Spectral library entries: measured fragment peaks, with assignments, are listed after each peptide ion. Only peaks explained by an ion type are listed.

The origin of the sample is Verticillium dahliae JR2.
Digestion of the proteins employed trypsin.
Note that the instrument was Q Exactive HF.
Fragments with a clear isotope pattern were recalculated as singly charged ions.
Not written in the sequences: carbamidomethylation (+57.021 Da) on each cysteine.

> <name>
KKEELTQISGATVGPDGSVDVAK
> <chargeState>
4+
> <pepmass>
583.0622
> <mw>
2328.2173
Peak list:
{185.093, 5} <int PD-CO>, {197.129, 6} <int LT-H2O>, {201.124, 6} <y2-NH3>, {212.104, 8} <int TQ-H2O>, {213.088, 14} <int PD>
{215.139, 3} <int LT>, {216.098, 6} <int SGA>, {218.150, 15} <y2>, {230.114, 15} <int TQ>, {270.109, 20} <int GPD>
{317.218, 12} <y3>, {329.183, 4} <y7-H2O 2+>, {343.200, 4} <int LTQ>, {359.157, 4} <int DGSV>, {432.245, 14} <y4>
{515.285, 4} <b4>, {529.293, 5} <b9 2+>, {531.315, 12} <y5>, {618.350, 10} <y6>, {628.366, 8} <b5>
{675.369, 57} <y7>, {684.380, 9} <b13-H2O 2+>, {729.416, 6} <b6>, {772.384, 10} <y8-H2O>, {790.395, 70} <y8>
{857.475, 20} <b7>, {869.437, 12} <y9-H2O>, {887.448, 100} <y9>, {926.458, 18} <y10-H2O>, {944.471, 64} <y10>
{970.560, 14} <b8>, {1043.542, 4} <y11>, {1114.607, 10} <b10>, {1157.652, 7} <a11>, {1185.649, 23} <b11>
{1268.685, 38} <b12-H2O>, {1286.703, 32} <b12>
Certainty: almost certain